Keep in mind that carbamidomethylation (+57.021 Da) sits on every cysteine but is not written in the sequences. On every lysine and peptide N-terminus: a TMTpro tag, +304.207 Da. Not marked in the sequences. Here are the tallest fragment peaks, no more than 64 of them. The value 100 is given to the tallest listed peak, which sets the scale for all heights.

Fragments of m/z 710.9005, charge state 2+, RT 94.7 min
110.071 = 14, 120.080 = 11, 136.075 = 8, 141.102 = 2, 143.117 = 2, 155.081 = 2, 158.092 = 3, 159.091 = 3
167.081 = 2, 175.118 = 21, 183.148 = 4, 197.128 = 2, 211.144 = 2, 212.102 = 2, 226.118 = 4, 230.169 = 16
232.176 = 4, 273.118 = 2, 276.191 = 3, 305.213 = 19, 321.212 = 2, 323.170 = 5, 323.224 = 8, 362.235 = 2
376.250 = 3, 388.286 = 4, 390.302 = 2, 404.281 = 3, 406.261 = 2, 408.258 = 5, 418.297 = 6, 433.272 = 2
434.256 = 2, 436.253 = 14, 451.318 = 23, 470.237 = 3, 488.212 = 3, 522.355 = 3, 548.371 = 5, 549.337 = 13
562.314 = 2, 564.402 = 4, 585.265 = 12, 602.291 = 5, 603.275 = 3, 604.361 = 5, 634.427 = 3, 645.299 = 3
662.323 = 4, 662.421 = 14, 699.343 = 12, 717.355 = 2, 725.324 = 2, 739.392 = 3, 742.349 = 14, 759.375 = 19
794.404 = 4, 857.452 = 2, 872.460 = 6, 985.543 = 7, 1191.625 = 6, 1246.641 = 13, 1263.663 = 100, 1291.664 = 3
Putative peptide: MILPPQFDR
Confidence: very high, 99%
PTMs: only the fixed ones | Chemical formula: C59[13C]7H106N14[15N]2O16S | Intensity explained: 38% | Cleavages seen: 5 of 8 | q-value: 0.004 | Protein: Prolyl endopeptidase FAP (Fap, P97321) | Residues: 522-530 | Order not shown by the fragments: P5-D8
Annotation: 175.118 y_1, 662.323 y_5, 759.375 y_6, 872.460 y_7, 985.543 y_8, 436.253 b_1, 549.337 b_2, 662.421 b_3, 158.092 y_1-NH3, 273.118 y_2-NH3, 645.299 y_5-NH3, 742.349 y_6-NH3, 408.258 a_1, 634.427 a_3, 323.170 internal-PPQ, 470.237 internal-PPQF, 488.212 internal-PQFD, 585.265 internal-PPQFD, 120.080 F immonium, 305.213 whole tag

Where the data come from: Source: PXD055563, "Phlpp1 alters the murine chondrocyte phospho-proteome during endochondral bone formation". The sample originates from Mus musculus. Experimental condition: material: chondrocytes; extract: total protein (unenriched); fraction: 02. Peptides were produced with trypsin as the protease. Acquisition was done on Orbitrap Fusion Lumos.